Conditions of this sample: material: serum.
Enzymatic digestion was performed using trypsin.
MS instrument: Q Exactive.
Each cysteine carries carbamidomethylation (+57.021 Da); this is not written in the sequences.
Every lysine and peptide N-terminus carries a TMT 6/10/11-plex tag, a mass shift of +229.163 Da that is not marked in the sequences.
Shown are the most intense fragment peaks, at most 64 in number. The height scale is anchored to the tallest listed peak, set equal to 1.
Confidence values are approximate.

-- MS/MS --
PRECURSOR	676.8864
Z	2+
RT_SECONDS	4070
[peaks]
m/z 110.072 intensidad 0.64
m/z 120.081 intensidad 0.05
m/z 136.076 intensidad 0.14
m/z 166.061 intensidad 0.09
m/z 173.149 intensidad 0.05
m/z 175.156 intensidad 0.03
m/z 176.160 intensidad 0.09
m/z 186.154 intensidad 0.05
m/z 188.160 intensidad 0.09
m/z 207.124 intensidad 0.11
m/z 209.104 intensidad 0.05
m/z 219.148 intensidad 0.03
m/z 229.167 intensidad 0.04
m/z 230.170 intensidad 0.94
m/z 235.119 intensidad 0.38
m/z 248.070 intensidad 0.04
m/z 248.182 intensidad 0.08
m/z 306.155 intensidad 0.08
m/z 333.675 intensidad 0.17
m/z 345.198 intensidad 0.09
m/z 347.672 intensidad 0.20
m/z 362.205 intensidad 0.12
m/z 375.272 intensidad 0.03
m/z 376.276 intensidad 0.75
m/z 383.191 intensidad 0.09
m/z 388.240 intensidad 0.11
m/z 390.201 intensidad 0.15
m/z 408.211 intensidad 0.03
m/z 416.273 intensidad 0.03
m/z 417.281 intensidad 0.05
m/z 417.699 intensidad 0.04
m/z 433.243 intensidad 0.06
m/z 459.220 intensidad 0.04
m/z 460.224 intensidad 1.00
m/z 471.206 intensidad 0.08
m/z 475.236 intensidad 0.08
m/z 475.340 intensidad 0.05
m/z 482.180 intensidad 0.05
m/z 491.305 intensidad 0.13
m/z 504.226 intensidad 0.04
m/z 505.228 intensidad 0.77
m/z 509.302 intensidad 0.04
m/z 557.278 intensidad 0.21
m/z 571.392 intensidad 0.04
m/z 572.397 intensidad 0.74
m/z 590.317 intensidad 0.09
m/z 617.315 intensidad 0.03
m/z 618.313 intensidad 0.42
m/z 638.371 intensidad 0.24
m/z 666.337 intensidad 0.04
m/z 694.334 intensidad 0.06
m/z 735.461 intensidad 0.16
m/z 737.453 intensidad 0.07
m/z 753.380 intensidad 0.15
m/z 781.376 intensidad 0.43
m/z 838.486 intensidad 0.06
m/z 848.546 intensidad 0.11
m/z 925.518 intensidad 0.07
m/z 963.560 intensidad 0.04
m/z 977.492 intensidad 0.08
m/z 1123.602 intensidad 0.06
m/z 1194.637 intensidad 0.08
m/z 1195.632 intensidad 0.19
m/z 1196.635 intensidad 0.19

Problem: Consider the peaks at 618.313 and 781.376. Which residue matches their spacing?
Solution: The two peaks differ by 163.063; this matches tyrosine (Y), residue mass 163.063.

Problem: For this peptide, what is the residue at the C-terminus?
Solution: Lysine, written K.

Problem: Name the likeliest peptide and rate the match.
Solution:
- CDLYPVK: 0.99

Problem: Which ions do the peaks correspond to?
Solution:
376.276	y(1) +K
475.340	y(2) +V
572.397	y(3) +P
735.461	y(4) +Y
848.546	y(5) +L
390.201	b(1) +C
505.228	b(2) +D
618.313	b(3) +L
781.376	b(4) +Y
977.492	b(6) +PV
362.205	a(1)
590.317	a(3)
753.380	a(4)
136.076	imm. Y
230.170	intact tag

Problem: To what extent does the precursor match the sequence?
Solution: Compared with the calculated m/z (676.8861), the error amounts to +0.5 ppm.

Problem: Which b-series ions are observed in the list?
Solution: b1, b2, b3, b4 and b6.

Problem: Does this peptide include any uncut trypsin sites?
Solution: None present.

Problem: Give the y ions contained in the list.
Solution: y1, y2, y3, y4 and y5.